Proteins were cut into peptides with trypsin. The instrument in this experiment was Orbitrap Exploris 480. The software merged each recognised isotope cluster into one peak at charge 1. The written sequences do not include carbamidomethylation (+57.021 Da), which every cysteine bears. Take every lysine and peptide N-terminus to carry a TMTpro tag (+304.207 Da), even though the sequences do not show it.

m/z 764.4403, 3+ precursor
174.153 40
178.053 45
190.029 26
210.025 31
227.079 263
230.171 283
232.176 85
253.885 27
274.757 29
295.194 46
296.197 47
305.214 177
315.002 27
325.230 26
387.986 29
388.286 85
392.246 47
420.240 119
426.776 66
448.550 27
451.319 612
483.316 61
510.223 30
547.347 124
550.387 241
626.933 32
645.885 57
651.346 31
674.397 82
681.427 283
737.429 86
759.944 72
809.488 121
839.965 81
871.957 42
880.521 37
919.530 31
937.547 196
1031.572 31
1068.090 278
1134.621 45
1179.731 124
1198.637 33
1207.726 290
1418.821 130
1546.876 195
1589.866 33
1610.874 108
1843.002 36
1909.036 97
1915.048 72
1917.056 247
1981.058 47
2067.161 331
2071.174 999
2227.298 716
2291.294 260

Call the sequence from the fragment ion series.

The precursor ion (m/z 764.4403, charge 3+) has a neutral mass of 2290.299 Da.

The y series goes from the C-terminus, and its starting value is water plus a proton (19.018):
y1 451.319: +432.301 = K(+304.21)
y2 550.387: +99.068 = V
y3 681.427: +131.040 = M
y4 809.488: +128.061 = Q
y5 880.521: +71.033 = A
y6 937.547: +57.026 = G
The last y ion falls 1353.76 short of MH+, which corresponds to a gap that this step does not resolve

b ladder, starting at 1.007 for a proton, read from the N-terminus:
b1 420.240: +419.233 = D with the terminal +304.21
b ion 1207.726: +787.486 = a gap that this step does not resolve
b ion 1610.874: +403.148 = a gap that this step does not resolve
From the last b ion to the whole peptide (MH+, less water): 662.42 = a gap that this step does not resolve

Joining the ladders at b 1207.726 and y 937.547: 147.04 = M(+15.99)

Reading, N- to C-terminus: D[787.486]M[+15.9949]GAQMVK (unresolved stretches are given as masses).

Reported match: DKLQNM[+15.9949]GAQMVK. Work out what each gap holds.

- K[+304.2071]LQN: calculated 787.488, observed 787.486
Peptide mass: 2290.296 Da (calculated).

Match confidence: 99%
Explained peaks: 305.214 = whole tag; 392.246 = a1; 420.240 = b1; 426.776 = b2++; 451.319 = y1; 483.316 = b3++; 547.347 = b4++; 550.387 = y2; 681.427 = y3; 809.488 = y4; 880.521 = y5; 937.547 = y6; 1134.621 = y8-CH4SO; 1179.731 = a5; 1207.726 = b5; 1418.821 = b8-CH4SO; 1546.876 = b9-CH4SO; 1610.874 = b9; 2291.294 = p